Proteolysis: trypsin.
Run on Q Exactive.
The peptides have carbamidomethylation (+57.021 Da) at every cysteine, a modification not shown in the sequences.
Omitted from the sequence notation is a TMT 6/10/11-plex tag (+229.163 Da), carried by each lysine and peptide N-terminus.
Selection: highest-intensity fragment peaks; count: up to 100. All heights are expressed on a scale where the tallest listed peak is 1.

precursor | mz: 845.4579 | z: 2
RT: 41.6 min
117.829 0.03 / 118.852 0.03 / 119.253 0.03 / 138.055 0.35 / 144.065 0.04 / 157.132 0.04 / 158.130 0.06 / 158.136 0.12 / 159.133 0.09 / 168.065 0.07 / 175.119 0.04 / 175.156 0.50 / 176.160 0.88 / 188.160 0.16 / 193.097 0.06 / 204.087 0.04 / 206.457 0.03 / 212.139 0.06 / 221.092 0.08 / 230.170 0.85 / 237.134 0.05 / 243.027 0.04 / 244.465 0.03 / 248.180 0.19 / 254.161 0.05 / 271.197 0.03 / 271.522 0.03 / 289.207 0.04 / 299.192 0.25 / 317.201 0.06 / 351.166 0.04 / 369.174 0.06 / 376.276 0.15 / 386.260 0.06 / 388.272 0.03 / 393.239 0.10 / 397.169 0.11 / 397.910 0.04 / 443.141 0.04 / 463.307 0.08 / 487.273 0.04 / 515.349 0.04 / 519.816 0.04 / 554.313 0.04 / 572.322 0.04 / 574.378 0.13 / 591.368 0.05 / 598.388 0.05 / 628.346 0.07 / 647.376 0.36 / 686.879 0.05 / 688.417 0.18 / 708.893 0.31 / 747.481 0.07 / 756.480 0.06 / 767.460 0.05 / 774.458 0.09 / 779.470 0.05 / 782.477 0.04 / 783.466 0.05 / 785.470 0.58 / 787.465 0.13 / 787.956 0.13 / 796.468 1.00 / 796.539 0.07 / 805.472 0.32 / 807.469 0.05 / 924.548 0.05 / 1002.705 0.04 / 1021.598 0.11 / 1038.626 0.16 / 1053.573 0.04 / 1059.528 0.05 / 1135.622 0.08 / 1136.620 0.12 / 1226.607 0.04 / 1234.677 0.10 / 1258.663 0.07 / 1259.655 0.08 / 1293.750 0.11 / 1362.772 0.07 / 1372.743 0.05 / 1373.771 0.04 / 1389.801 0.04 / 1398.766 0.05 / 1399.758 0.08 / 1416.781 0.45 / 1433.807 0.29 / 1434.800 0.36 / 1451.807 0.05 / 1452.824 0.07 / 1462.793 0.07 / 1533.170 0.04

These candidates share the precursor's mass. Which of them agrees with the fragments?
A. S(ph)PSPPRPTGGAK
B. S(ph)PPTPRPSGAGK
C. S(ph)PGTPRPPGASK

C, sequence S(ph)PGTPRPPGASK. Match counts for b and y ions: 4 for A, 4 for B and 11 for C.

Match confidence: confident, 99%
Labelled peaks: {"y1": 376.276, "y2": 463.307, "y4": 591.368, "y5": 688.417, "y6": 785.470, "y6++": 393.239, "y8": 1038.626, "y8++": 519.816, "y11": 1293.750, "y11++": 647.376, "b1": 397.169, "y6-H2O": 767.460, "y7-NH3": 924.548, "y8-NH3": 1021.598, "b4-H3PO4": 554.313, "b6-H3PO4": 807.469, "a1": 369.174, "precursor-H3PO4++": 796.468, "intact tag": 230.170}